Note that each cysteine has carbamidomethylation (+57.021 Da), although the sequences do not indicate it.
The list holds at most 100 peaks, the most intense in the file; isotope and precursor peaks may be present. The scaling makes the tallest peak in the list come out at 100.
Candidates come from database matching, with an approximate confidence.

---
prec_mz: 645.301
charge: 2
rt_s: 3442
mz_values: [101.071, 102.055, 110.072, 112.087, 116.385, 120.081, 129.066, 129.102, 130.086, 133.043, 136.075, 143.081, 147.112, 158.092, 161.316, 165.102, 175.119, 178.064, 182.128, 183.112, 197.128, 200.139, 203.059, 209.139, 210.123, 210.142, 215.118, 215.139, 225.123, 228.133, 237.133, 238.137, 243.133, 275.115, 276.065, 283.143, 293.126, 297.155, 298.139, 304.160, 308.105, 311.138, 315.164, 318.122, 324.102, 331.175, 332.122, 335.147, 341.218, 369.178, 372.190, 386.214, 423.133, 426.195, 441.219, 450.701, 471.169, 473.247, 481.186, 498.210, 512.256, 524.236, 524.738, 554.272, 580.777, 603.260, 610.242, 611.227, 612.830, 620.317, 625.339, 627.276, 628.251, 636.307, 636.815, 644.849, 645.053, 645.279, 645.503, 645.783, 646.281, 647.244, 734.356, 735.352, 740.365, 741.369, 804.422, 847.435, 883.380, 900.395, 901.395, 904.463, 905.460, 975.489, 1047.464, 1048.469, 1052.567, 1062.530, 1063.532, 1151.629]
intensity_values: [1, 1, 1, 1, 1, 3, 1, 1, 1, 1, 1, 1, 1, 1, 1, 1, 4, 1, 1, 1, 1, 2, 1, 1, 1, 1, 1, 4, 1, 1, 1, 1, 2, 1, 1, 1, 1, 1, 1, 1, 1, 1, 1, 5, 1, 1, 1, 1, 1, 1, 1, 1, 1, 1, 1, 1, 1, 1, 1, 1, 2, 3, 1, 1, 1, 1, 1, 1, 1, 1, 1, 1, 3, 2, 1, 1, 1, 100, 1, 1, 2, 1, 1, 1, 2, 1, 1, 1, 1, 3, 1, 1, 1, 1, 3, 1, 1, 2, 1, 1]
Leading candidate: EIFCDLAHER (very strong, 99%)
Molecular formula: C55H84N16O18S | Explained intensity: 21% | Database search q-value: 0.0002 | Neutral mass: 1288.587 Da | Residues the ladder does not order: none
Annotated peaks:
102.055	a1
110.072	imm H
112.087	imm R-NH3
120.081	imm F
133.043	imm C(cam)
158.092	y1-NH3
175.119	y1
215.139	a2
225.123	b2-H2O
243.133	b2
276.065	internal CD
304.160	y2
308.105	internal FC
372.190	b3-H2O
423.133	internal FCD
441.219	y3
450.701	y7(2+)
512.256	y4
524.236	y8(2+)
524.738	y8(2+)+i
580.777	y9(2+)
625.339	y5
647.244	b5-H2O
740.365	y6
741.369	y6+i
900.395	y7
901.395	y7+i
1047.464	y8
1048.469	y8+i
Probably co-isolated: QVSAGLNFSPNR [z=2] - b2 228.133, b3 315.164, y3 386.214, y4 473.247, y5 620.317, y6 734.356, y7 847.435, y8 904.463, y10 1062.530

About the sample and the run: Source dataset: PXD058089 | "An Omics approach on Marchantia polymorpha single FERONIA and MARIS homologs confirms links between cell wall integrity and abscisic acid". Source species: Marchantia polymorpha. Sample conditions: run type: fraction series; material: thallus with rhizoids; pooled conditions: Tak-1, Tak-2, Mpfer-1, Mpmri-1; extract: strong cation exchange fractionation; fraction: SCX fraction 8. The peptides come from proteins digested with trypsin. The instrument was Q Exactive Plus, and the fragmentation method was HCD.